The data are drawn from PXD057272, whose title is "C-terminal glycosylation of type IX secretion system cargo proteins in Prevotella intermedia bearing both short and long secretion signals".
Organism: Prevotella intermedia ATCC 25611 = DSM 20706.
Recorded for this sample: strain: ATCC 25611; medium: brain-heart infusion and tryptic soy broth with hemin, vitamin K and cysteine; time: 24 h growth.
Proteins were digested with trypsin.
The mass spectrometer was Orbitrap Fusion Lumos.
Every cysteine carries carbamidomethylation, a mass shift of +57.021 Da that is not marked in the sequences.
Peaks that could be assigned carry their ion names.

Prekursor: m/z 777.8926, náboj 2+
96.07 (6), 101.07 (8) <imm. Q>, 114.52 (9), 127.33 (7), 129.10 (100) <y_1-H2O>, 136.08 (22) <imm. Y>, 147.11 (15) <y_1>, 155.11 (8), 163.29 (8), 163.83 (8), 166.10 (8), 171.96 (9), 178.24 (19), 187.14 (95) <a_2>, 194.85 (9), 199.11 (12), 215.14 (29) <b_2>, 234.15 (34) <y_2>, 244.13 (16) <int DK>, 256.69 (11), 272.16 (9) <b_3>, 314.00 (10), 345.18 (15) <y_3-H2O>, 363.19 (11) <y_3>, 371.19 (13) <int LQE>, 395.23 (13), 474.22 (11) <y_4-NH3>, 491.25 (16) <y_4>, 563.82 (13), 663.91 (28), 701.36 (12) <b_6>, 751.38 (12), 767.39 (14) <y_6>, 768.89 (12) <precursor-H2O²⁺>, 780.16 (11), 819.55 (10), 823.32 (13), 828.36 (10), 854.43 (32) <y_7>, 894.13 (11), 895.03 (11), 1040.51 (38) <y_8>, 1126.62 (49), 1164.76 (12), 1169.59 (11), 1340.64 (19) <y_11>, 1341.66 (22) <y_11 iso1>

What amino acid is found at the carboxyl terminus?
Lysine, written K.

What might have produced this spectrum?
TIGDKWSYLQESK
Confidence: 0.99

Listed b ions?
b2, b3 and b6.

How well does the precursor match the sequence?
With a calculated m/z of 777.8936, the error comes to -1.2 ppm.